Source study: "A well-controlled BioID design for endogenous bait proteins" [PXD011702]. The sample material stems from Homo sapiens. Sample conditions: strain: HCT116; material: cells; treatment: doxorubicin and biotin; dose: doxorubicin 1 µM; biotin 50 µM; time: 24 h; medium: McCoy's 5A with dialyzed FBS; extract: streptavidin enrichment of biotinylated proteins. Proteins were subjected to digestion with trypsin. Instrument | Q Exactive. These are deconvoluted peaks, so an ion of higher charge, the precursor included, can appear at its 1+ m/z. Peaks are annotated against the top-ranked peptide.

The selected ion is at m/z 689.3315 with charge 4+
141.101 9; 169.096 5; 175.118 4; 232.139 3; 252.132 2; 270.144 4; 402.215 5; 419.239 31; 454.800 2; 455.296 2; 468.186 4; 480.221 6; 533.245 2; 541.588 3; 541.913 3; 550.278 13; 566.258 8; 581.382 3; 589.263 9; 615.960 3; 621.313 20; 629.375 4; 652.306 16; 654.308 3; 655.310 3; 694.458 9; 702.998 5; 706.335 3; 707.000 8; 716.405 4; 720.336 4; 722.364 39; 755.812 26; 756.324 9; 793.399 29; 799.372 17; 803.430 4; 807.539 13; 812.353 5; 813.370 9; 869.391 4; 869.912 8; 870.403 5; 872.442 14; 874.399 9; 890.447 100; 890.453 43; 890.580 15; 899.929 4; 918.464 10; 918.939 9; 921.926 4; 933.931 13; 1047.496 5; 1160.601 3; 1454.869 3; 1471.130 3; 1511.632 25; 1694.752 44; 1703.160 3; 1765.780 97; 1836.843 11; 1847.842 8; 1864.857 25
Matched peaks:
175.118: y1+
419.239: y3+
550.278: y4+
621.313: y5+
722.364: y6+
793.399: y7+
890.453: y8+
921.926: y17++
468.186: b4+
652.306: b6+
799.372: b7+
755.812: b13++
812.353: b14++
1694.752: b15+
1765.780: b16+
1864.857: b17+
402.215: y3-NH3+
533.245: y4-NH3+
872.442: y8-H2O+
869.912: y16-NH3++
874.399: b16-H2O++
1847.842: b17-NH3+
141.101: internal PA-CO
169.096: internal PA
252.132: internal PAT-H2O
270.144: internal PAT
Candidates, best first:
  HSQDLAFLSMLNDIAAVPATAMPFR and a calcium ion in place of two protons (+37.947 Da), position not fixed by the fragments 0.90
Protein match: Fatty acid synthase (FASN, P49327)
Organism: Homo sapiens